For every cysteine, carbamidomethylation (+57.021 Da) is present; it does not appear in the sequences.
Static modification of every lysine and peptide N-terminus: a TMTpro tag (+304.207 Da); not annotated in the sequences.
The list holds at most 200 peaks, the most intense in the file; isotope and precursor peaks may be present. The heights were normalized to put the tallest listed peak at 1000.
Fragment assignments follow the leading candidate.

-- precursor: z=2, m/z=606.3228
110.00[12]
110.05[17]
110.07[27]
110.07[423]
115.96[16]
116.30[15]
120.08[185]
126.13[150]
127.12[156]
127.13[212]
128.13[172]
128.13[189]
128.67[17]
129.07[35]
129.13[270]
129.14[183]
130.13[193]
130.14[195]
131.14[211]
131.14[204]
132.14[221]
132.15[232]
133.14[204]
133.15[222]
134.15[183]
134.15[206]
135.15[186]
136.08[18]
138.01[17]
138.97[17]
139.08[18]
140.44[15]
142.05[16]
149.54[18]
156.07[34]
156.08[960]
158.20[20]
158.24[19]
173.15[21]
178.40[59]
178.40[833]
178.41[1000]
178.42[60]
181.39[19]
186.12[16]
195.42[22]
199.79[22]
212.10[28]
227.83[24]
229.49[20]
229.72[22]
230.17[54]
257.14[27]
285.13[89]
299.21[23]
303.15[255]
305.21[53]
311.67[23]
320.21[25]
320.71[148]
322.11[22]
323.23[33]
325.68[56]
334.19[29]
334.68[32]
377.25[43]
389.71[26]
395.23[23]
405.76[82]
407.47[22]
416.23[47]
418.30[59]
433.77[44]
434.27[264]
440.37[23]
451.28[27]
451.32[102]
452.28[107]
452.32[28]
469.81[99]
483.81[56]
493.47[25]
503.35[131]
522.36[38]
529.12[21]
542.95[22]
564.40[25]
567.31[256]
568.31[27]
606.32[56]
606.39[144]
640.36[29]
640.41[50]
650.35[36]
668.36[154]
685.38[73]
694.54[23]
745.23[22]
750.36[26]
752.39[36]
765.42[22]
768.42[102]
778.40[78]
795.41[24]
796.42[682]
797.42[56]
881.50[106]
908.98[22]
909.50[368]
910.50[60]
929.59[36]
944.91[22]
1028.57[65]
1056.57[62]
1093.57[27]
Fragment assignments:
- y1 +H, 156.08
- y2 +F, 303.15
- y3 +L, 416.23
- b1 +F, 452.28
- b2 +D, 567.31
- b3 +T, 668.36
- b4 +Q, 796.42
- b5 +L, 909.50
- b6 +F, 1056.57
- y2-H2O, 285.13
- b3-H2O, 650.35
- b4-H2O, 778.40
- a3, 640.36
- a4, 768.42
- a5, 881.50
- a6, 1028.57
- precursor++, 606.32
- immonium H, 110.07
- immonium F, 120.08
- intact tag, 305.21
- reporter, 126.13
- reporter, 127.12
- reporter, 127.13
- reporter, 128.13
- reporter, 128.13
- reporter, 129.13
- reporter, 129.14
- reporter, 130.13
- reporter, 130.14
- reporter, 131.14
- reporter, 131.14
- reporter, 132.14
- reporter, 132.15
- reporter, 133.14
- reporter, 133.15
- reporter, 134.15
- reporter, 134.15
- reporter, 135.15
- b2 M+1, 568.31
- b4 M+1, 797.42
- b5 M+1, 910.50
Putative peptide: FDTQLFH
Match probability: 0.98
Modified residues: only the fixed ones | Formula: C51[13C]7H83N11[15N]2O15 | Calculated monoisotopic mass: 1210.6307 Da | Matched intensity: 63% | Backbone bonds with an ion: 6 of 6 | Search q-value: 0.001 | Protein: Ras-related protein Rab-9A (RAB9A, P51151) | Cleavage: one end was not made by the enzyme | Order not fixed by the main ion series: none

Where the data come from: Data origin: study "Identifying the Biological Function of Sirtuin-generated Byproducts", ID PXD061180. Species of origin: Homo sapiens. The sample: strain: HCT116; material: cell lysate; extract: soluble fraction after 48-58 °C heat gradient; multiplexed treatments: water control, O-acetyl-ADP-ribose, ADP-ribose, nicotinamide, NAD, AMP (1 mM each). The proteins had been digested by trypsin. Recorded with HCD fragmentation (instrument: Orbitrap Fusion Lumos).